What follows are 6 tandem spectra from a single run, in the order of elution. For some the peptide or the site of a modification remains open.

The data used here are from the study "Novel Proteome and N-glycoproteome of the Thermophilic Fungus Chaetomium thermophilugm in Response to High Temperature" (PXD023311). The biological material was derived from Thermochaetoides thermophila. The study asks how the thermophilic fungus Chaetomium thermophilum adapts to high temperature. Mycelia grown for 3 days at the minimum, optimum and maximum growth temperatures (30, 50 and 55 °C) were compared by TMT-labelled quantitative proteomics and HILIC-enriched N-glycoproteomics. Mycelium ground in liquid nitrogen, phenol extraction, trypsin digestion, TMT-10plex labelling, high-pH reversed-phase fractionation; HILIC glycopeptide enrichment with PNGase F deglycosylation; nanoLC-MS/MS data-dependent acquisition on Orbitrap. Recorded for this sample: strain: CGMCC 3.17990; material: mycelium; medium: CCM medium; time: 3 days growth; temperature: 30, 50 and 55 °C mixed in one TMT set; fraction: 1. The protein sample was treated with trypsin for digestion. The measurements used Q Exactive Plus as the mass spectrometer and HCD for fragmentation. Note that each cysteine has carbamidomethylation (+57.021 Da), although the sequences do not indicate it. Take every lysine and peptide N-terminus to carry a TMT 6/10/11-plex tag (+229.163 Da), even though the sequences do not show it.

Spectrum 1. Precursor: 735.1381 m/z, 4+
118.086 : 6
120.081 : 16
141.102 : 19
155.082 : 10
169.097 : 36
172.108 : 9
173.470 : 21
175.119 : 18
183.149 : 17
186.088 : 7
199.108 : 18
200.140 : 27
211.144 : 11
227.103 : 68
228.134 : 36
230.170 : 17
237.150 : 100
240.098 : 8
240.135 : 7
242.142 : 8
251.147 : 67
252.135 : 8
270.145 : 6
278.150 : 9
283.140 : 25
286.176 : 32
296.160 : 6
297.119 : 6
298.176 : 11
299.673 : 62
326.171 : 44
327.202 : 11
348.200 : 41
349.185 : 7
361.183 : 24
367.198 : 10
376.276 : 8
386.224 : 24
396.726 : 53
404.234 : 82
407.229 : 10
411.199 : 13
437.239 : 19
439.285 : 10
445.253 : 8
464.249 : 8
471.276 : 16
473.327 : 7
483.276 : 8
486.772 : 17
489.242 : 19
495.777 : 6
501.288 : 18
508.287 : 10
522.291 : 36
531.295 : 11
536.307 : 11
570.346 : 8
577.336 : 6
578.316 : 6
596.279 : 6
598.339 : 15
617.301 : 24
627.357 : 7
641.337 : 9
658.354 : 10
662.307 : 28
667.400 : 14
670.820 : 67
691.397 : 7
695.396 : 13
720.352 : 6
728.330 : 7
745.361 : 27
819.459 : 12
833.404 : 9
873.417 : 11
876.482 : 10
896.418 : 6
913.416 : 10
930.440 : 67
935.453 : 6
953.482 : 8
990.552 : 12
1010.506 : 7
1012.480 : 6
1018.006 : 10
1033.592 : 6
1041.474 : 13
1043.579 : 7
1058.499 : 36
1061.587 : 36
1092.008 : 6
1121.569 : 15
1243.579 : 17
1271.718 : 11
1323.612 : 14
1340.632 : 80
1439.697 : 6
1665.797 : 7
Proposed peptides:
  SSPPPPPTAPLPEVPGQQGQQQQGER with an M+1 precursor: 99%
Peak labels:
175.12	y1
230.17	intact tag
252.14	int(PTA-H2O)
270.15	int(PTA)
278.15	int(PPT-H2O)
283.14	int(PGQ)
296.16	int(PPT)
326.17	int(PEV)
361.18	y3
367.20	int(PPTA)
386.22	b2-H2O
404.23	b2
411.20	int(PGQQ)
437.24	int(PLPE)
464.25	int(PPPTA)
483.28	b3-H2O
489.24	y4
501.29	b3
536.31	int(PLPEV)
570.35	a4
577.34	int(PPTAPL)
596.28	int(PGQQGQ)
598.34	b4
617.30	y5
662.31	y12-NH3++
667.40	a5
670.82	y12++
695.40	b5
720.35	y13++
728.33	y6-NH3
745.36	y6
833.40	y15++
873.42	y7
913.42	y8-NH3
930.44	y8
990.55	b8
1033.59	a9
1041.47	y9-NH3
1043.58	b9-H2O
1058.50	y9
1061.59	b9
1121.57	y21++
1243.58	y11
1271.72	b11
1323.61	y12-NH3
1340.63	y12
1439.70	y13
1665.80	y15

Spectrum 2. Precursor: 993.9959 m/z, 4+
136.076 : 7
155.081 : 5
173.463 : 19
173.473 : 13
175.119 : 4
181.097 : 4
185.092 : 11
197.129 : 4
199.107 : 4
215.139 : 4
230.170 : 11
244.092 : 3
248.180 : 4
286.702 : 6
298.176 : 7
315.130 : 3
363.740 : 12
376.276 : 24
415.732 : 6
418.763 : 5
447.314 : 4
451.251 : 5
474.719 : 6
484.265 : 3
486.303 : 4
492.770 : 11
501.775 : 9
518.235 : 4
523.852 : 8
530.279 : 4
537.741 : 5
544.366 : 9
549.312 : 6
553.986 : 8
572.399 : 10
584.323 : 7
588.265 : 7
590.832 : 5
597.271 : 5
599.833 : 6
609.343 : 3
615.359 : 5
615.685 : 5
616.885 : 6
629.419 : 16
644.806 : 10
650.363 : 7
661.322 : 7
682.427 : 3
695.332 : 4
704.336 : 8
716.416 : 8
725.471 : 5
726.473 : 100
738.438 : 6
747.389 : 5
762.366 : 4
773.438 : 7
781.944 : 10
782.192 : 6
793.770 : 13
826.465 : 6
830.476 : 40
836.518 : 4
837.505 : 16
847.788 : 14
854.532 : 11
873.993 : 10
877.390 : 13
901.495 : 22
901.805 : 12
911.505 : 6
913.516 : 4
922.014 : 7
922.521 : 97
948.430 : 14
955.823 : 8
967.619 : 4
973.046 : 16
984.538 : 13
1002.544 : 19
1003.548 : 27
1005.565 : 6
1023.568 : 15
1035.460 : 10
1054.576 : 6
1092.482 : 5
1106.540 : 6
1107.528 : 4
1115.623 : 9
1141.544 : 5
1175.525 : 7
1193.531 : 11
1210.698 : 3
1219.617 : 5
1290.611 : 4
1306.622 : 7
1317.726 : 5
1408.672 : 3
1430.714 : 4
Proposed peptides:
  NDAMTDASGTLTSTATTGTSSSASGSTAN[Deamidated]GAIQPGPVK with an M+1 precursor: 70%
  NDAMTDASGTLTSTATTGTSSSASGSTANGAIQPGPVK with an M+2 precursor: 20%
A deamidated peptide is hard to tell from a heavier isotope of the unmodified one.
Peak labels for the first candidate:
230.17	intact tag
244.09	int(AN[Deamidated]G)
286.70	y3++
315.13	int(AN[Deamidated]GA)
363.74	y5++
376.28	y1
530.28	b3
572.40	y3
629.42	y4
661.32	b4
726.47	y5
762.37	b5
837.51	y6-NH3
854.53	y6
877.39	b6
948.43	b7
967.62	y7
1035.46	b8
1092.48	b9
1175.53	b10-H2O
1193.53	b10
1210.70	y10
1306.62	b11

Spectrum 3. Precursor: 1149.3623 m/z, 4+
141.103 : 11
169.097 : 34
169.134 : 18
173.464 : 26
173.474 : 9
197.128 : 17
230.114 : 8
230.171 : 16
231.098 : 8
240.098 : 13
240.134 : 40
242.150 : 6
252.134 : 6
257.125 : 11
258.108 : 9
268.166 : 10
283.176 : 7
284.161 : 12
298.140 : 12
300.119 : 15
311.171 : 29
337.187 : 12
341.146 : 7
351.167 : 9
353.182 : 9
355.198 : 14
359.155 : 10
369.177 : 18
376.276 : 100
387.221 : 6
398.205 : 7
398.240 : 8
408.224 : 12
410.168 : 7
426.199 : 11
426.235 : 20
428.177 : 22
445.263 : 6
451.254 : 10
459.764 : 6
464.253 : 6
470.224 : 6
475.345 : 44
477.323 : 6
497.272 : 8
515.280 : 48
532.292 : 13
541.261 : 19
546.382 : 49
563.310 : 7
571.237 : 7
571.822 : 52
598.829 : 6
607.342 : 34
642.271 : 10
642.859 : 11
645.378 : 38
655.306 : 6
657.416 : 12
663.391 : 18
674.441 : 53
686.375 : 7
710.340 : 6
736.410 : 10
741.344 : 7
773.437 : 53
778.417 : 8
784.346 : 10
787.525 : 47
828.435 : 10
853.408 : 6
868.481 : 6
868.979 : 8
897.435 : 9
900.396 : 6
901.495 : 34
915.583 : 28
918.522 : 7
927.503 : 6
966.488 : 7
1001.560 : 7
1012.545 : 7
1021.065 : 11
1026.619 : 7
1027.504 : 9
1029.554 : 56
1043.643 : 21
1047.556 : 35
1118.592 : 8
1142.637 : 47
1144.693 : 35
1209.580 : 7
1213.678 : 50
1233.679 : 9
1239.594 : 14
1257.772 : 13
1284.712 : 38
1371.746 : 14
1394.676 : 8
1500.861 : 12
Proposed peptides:
  NTSLQQQLAASSTEQPAAAPVSAAPSDQINELTQQLQAVK with an M+2 precursor: 90%
Peak labels:
141.10	int(PA-CO)
169.10	int(PA)
169.13	int(PV-CO)
197.13	int(PV)
230.11	int(TQ)
230.17	intact tag
231.10	int(TE)
240.10	int(EQ-H2O)
240.13	int(PAA)
242.15	int(LQ)
257.13	int(QQ)
258.11	int(EQ)
268.17	int(APV)
284.16	int(PVS)
300.12	int(PSD)
311.17	int(PAAA)
341.15	int(TEQ-H2O)
355.20	int(APVS)
359.16	int(TEQ)
376.28	y1
408.22	int(PAAAP)
426.20	int(EQPA)
426.24	int(PVSAA)
428.18	int(PSDQ)
445.26	b2
475.35	y2
532.29	b3
541.26	int(PSDQI)
546.38	y3
645.38	b4
655.31	int(PSDQIN)
657.42	y4-NH3
674.44	y4
773.44	b5
787.53	y5
901.50	b6
915.58	y6
1001.56	a7
1021.07	y16++
1026.62	y7-NH3
1029.55	b7
1043.64	y7
1142.64	b8
1144.69	y8
1213.68	b9
1233.68	y21++
1257.77	y9
1284.71	b10
1371.75	b11
1500.86	y11

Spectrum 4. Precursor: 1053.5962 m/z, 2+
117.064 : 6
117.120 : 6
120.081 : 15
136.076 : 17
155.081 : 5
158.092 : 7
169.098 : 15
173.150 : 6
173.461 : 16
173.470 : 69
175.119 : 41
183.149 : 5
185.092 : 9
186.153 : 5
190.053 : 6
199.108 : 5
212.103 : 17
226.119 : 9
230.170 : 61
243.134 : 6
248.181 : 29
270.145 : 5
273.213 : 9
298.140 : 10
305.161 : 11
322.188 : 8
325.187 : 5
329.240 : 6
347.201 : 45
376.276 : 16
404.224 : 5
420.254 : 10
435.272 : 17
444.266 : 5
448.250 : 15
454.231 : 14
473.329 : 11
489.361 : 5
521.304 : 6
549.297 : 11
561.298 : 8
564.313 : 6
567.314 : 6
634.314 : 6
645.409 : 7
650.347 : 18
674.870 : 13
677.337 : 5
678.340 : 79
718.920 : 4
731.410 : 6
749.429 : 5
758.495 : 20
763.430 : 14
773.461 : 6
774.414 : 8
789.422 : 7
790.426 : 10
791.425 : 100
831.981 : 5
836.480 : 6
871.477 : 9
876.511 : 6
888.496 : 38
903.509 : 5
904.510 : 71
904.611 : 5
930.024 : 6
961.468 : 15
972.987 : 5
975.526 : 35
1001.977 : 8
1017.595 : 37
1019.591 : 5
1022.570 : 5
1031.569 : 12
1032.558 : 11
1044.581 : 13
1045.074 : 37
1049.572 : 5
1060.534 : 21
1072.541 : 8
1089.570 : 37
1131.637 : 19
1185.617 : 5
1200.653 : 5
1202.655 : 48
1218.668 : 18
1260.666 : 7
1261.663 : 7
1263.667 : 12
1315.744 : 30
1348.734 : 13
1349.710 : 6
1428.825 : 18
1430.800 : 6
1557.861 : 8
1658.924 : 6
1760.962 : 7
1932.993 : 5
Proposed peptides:
  NTTELILNSPNIEIFR with an M+3 precursor: 65%
  N[Deamidated]TTELILNSPNIEIFR with an M+2 precursor: 35%
A deamidated peptide is hard to tell from a heavier isotope of the unmodified one.
Peak labels for the first candidate:
120.08	imm F
158.09	y1-NH3
175.12	y1
230.17	intact tag
305.16	y2-NH3
322.19	y2
325.19	int(PNI)
435.27	y3
454.23	int(PNIE)
564.31	y4
567.31	int(PNIEI)
774.41	y6-NH3
888.50	y7
975.53	y8
1072.54	y9-NH3
1089.57	y9
1202.66	y10
1315.74	y11
1428.83	y12
1557.86	y13
1658.92	y14

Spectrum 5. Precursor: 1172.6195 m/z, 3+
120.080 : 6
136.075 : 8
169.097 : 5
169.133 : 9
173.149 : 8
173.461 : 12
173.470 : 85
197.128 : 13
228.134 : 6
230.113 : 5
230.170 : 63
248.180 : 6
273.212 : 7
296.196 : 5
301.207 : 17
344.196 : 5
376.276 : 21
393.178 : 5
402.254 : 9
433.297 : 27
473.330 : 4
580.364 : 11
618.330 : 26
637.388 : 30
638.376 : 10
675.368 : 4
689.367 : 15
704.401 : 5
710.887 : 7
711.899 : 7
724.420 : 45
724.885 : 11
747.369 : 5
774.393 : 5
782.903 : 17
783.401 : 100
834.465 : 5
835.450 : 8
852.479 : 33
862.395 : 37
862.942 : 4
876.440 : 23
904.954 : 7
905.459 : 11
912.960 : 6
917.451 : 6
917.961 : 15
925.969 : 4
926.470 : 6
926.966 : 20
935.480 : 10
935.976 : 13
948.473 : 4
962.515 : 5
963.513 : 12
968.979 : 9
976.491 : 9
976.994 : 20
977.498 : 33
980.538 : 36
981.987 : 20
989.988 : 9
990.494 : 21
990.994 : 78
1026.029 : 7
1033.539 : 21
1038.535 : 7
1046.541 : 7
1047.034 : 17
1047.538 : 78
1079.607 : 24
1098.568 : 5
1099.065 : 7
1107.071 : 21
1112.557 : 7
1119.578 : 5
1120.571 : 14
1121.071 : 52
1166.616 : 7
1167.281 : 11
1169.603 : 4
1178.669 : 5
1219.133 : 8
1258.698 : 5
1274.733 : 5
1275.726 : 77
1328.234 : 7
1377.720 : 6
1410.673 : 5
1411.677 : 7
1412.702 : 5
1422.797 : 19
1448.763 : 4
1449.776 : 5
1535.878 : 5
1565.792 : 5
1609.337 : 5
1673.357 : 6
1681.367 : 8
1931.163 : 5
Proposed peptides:
  ATTDEDASKAN[Deamidated]WTQLFPVVQQSGFGK with an M+2 precursor: 80%
  ATTDEDASKANWTQ[Deamidated]LFPVVQQSGFGK with an M+2 precursor: 5%
Peak labels for the first candidate:
120.08	imm F
230.17	intact tag
273.21	a1
296.20	int(PVV)
301.21	b1
344.20	int(FPV)
376.28	y1
402.25	b2
433.30	y2
580.36	y3
618.33	b4
637.39	y4
689.37	b9++
711.90	y11++
724.42	y5
724.89	b10++
747.37	b5
834.47	y6-H2O
835.45	y6-NH3
852.48	y6
862.40	b6
917.45	b13-NH3++
917.96	b13-NH3++ isotope
925.97	b13++
926.47	b13++ isotope
926.97	b13++ 2nd isotope
963.51	y7-NH3
980.54	y7
989.99	b14++
990.49	b14++ isotope
990.99	b14++ 2nd isotope
1033.54	y16++
1046.54	b15++
1047.03	b15++ isotope
1047.54	b15++ 2nd isotope
1079.61	y8
1178.67	y9
1258.70	y10-NH3
1275.73	y10
1377.72	b9
1422.80	y11
1448.76	b10
1449.78	b10 isotope
1535.88	y12

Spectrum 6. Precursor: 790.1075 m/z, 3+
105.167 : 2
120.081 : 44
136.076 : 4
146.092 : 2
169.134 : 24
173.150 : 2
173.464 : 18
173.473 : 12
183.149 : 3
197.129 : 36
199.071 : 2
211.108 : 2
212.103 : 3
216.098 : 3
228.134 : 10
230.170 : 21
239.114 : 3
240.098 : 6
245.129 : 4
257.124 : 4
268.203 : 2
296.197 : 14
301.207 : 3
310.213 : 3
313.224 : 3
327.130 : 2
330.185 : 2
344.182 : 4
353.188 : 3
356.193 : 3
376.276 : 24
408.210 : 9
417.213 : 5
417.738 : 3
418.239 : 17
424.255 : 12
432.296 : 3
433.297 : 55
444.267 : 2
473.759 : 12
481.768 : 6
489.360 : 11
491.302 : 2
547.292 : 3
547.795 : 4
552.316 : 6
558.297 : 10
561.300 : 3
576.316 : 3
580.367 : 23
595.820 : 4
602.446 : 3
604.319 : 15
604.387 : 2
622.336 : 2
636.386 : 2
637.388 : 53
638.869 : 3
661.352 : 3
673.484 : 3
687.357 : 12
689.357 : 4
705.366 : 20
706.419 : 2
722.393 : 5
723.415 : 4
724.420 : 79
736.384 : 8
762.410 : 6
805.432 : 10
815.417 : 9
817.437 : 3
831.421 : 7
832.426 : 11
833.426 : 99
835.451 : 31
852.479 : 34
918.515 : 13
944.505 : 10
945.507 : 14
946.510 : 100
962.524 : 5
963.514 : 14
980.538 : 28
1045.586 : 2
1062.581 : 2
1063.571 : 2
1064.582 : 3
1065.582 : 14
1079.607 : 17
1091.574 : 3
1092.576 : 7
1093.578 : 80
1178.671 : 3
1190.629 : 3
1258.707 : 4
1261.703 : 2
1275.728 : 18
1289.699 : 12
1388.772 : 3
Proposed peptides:
  AN[Deamidated]WTQLFPVVQQSGFGK with an M+2 precursor: 70%
  ANWTQ[Deamidated]LFPVVQQSGFGK with an M+2 precursor: 20%
Peak labels for the first candidate:
120.08	imm F
230.17	intact tag
296.20	int(PVV)
301.21	b1
356.19	int(VQQ)
376.28	y1
417.74	y6-H2O++
418.24	y6-H2O++ isotope
424.26	int(PVVQ)
433.30	y2
481.77	y7-H2O++
552.32	int(PVVQQ)
580.37	y3
637.39	y4
724.42	y5
831.42	b5
832.43	b5 isotope
833.43	b5 2nd isotope
835.45	y6-NH3
852.48	y6
944.51	b6
945.51	b6 isotope
946.51	b6 2nd isotope
962.52	y7-H2O
963.51	y7-NH3
980.54	y7
1062.58	y8-NH3
1079.61	y8
1091.57	b7
1092.58	b7 isotope
1093.58	b7 2nd isotope
1178.67	y9
1258.71	y10-NH3
1275.73	y10